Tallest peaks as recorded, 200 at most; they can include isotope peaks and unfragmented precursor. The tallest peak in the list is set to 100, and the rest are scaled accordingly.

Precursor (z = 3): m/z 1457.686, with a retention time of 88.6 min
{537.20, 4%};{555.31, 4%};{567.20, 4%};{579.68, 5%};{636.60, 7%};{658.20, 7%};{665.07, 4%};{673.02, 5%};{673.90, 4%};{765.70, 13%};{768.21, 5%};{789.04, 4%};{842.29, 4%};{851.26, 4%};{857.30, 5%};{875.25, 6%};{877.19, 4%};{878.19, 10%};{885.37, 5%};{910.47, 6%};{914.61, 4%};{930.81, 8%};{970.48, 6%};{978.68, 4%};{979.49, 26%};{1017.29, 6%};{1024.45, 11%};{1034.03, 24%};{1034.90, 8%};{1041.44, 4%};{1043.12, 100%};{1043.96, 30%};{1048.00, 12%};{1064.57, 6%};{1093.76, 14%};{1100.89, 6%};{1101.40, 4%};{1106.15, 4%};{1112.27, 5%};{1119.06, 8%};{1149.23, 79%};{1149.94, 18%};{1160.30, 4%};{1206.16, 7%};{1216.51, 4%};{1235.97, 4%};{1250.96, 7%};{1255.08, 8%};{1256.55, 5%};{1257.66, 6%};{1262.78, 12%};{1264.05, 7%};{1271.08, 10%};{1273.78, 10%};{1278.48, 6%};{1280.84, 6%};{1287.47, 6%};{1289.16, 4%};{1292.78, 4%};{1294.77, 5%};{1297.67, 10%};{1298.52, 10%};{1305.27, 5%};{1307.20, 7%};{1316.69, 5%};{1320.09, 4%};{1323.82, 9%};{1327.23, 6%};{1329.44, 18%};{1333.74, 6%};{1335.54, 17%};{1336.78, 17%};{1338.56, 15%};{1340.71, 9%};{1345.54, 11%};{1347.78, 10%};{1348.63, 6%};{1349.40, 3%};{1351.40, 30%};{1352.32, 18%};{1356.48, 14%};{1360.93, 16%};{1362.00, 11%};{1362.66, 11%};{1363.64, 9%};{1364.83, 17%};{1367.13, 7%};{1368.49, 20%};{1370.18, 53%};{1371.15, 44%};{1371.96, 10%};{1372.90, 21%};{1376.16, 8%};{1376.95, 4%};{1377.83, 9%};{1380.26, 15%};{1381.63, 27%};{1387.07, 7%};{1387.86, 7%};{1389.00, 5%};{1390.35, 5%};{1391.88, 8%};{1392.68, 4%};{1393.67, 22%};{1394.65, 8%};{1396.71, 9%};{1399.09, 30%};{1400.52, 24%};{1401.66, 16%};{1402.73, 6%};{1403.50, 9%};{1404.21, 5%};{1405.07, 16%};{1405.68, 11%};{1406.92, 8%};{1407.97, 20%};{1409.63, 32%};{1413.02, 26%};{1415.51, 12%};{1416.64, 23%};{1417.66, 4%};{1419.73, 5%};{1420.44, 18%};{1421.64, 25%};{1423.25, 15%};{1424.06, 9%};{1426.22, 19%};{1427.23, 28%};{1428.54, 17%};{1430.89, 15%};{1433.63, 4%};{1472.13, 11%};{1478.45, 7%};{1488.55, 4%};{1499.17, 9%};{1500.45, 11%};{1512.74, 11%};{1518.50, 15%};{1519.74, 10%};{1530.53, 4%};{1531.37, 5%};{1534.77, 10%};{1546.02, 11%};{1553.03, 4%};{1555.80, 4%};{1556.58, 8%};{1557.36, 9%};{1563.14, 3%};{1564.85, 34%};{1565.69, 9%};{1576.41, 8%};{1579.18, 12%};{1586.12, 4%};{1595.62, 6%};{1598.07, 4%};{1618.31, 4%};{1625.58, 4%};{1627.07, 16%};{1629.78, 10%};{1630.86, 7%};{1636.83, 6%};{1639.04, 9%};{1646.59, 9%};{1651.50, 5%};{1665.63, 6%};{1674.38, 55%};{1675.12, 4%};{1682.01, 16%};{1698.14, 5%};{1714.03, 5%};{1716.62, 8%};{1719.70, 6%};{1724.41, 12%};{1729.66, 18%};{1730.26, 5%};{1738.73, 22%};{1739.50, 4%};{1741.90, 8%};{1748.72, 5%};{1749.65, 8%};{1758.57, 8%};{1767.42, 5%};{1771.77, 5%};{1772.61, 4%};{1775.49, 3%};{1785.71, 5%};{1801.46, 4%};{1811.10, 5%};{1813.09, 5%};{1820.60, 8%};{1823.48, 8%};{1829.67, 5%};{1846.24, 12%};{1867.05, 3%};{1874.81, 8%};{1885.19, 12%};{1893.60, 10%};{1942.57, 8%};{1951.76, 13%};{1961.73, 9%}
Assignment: LNEIDFYEAFMEEPMTIPDKPNSEEEIVSFVEEHRR at M+1 [less likely]; alternatively LNEIDFYEAFMEEPMTIPDKPN(deam)SEEEIVSFVEEHRR [less likely]
The 1 Da shift has two readings: isotope or deamidation.
Observed mass: 4370.036 Da (M+1 peak)
What each peak is, taking the likeliest candidate: b8 1024.45 | y17++ 1043.12 | y19++ 1149.23 | b23++ or b11-NH3 1356.48 | y23++ 1370.18 | y25++ 1499.17 | y12-NH3 1512.74 | y26++ 1564.85 | y31++ 1893.60 | b33++ 1951.76

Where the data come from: Peptides were generated by digestion with trypsin. Peptides were fragmented with CID. The fragment scans are low resolution (about ±0.5 m/z).